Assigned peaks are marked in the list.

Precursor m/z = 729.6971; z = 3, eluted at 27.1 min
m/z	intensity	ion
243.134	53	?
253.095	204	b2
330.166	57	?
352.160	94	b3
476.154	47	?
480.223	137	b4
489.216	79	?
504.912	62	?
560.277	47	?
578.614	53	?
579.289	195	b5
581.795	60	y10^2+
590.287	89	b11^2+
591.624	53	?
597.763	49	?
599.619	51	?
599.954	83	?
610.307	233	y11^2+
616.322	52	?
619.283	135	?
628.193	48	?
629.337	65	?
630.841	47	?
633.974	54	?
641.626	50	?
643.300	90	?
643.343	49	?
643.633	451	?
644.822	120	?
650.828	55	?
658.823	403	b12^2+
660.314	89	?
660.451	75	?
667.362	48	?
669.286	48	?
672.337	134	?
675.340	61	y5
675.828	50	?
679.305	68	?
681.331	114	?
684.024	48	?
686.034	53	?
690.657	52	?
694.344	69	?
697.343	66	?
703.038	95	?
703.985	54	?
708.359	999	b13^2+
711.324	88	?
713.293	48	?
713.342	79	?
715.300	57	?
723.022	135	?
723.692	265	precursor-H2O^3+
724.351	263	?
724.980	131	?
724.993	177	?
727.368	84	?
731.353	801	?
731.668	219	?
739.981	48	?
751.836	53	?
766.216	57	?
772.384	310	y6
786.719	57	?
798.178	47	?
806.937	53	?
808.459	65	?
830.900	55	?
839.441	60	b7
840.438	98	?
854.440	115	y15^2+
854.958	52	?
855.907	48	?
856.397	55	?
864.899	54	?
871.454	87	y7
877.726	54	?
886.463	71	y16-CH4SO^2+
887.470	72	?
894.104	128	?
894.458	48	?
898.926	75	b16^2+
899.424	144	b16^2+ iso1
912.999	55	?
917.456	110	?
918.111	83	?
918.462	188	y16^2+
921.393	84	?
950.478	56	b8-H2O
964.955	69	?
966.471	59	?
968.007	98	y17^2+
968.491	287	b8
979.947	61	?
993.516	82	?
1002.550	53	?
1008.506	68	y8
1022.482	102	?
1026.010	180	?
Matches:
  HDVQVFIEGPGHVPM[+15.9949]HMIK (prob. 65%)
  HDVQVFIEGPGHVPMHM[+15.9949]IK (prob. 30%)
Precursor neutral mass: 2186.069 Da

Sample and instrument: Source organism: Flavobacterium sp. F52. Sample conditions: strain: DSM2064 (UW101); material: whole cells; medium: minimal A medium with xyloglucan. Protein cleavage by trypsin. Note that the instrument was Orbitrap Fusion.